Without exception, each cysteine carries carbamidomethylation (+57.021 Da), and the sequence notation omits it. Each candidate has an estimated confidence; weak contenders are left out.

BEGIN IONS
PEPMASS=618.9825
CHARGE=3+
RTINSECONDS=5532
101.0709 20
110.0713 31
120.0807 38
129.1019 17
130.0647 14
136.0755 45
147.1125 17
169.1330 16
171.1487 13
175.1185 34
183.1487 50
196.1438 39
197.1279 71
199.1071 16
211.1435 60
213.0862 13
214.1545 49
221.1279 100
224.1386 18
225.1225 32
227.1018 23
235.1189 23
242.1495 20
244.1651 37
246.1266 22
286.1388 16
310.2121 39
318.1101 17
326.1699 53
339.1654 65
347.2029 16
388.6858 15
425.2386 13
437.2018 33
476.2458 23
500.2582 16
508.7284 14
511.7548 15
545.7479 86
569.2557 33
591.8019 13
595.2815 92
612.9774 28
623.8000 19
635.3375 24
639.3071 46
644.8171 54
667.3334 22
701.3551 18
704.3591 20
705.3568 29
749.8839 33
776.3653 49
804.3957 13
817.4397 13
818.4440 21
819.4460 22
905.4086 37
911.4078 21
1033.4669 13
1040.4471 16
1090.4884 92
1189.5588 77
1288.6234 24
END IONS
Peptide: unassigned
Precursor neutral mass: 1853.926 Da

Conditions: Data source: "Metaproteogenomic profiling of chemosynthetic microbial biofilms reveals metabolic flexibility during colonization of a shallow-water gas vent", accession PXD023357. Sample conditions: organism: microbial mat metagenome (Epsilon- and Gammaproteobacteria); material: filamentous microbial biofilm; setting: shallow-water marine gas vent, about 3 m depth; extract: total protein, Laemmli buffer and urea, in-gel trypsin digest; method: label-free nanoLC-MS/MS, C18, Q Exactive HF, data-dependent acquisition. Enzyme: trypsin.